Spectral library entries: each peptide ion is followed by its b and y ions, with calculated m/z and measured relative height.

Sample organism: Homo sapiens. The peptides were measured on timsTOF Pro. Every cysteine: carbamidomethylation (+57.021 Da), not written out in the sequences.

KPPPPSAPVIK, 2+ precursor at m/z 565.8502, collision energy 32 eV
BEGIN PEAKS
905.55;1000 (y9)
808.49;433 (y8)
260.20;423 (y2)
604.35;375 (b6)
456.32;361 (y4)
1002.60;356 (y10)
675.38;327 (b7)
711.44;327 (y7)
984.59;207 (b10)
871.50;53 (b9)
END PEAKS